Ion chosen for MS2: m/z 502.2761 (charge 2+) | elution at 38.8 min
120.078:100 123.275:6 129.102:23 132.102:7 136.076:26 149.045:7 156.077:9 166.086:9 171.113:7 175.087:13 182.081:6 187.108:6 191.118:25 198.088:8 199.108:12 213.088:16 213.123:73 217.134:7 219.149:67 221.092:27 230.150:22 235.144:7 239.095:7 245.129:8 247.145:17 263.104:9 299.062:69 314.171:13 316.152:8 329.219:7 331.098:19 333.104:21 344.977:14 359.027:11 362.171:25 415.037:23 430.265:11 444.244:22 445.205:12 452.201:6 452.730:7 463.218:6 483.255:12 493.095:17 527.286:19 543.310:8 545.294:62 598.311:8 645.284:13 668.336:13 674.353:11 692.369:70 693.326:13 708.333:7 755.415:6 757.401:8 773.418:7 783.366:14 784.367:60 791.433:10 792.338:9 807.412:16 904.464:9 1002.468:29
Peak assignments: 120.078 Imm-F; 213.123 y2; 219.149 a2; 362.171 b3; 444.244 int. DVTK; 247.145 b2; 314.171 y3; 430.265 int. VTKT; 791.433 b7; 904.464 y8; 316.152 int. DVT; 543.310 y5; 757.401 y7; 773.418 b7-H2O; 329.219 int. VTK; 463.218 int. FDVT
Best candidate: VFDVTKTPP
Probability correct: 90%
Monoisotopic mass: 1002.5386 Da
Error: -0.9 ppm
Intensity explained: 32%
Residues the ladder does not order: T5-K6

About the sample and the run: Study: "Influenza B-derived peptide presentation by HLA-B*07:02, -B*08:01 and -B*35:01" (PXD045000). Species sampled: Homo sapiens. Conditions of this sample: strain: C1R.B*35:01; material: B-lymphoblastoid cells; genotype: transfected with HLA-B*35:01; treatment: uninfected; extract: HLA class I peptides immunopurified with W6/32 antibody; fraction: pool 4. Was there a digestion step? No, the peptides were measured without protease treatment. The instrument in this experiment was Q Exactive.